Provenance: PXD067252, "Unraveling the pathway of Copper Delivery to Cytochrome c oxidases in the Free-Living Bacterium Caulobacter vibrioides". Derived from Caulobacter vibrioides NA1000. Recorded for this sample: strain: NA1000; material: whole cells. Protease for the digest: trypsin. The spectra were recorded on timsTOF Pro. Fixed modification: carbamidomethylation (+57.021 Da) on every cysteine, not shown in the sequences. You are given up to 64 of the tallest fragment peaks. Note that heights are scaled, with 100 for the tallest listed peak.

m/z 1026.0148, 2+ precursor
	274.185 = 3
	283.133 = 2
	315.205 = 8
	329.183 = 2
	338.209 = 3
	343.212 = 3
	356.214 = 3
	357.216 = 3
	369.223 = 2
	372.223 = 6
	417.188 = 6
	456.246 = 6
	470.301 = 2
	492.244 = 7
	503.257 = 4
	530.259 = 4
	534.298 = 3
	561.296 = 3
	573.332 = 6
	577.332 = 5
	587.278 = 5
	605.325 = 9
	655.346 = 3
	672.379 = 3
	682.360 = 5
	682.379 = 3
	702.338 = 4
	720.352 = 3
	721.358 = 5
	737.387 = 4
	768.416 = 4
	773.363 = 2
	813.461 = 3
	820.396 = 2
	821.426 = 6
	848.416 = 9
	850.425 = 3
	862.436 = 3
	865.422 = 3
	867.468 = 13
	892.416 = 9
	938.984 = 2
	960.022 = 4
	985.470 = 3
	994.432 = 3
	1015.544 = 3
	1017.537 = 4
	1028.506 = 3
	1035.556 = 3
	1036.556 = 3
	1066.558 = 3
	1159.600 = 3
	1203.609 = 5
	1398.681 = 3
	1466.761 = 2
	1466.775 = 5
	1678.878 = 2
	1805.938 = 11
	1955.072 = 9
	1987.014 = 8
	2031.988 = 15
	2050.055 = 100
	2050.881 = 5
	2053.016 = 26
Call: ASGLYLDQPTLGM[+15.9949]DLADVR
How sure: 99%
PTMs: oxidation on M13; Elemental formula: C88H143N23O31S; Theoretical neutral mass: 2050.0041 Da; Intensity explained: 18%; Bonds covered: 9 of 18; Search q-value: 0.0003; Protein's organism: Caulobacter vibrioides; Measured neutral mass: 2050.015 Da; Residues whose order the peaks leave open: A1-L4, P9-T10, G12-D14, L15-D17, V18-R19
Identified fragments: {"274.185": "y2", "329.183": "b4", "492.244": "b5", "503.257": "y9++", "573.332": "y5", "577.332": "a6", "605.325": "b6", "702.338": "b7-H2O", "720.352": "b7", "848.416": "b8", "892.416": "y8", "1028.506": "b10-H2O", "1159.600": "b11", "1203.609": "y11"}
Likely also present: MIGDLGLLSDGPPAAQAAPQK (2+, m/z 1025.54): y3 372.223, b5 530.259, y11 1035.556, y19 1805.938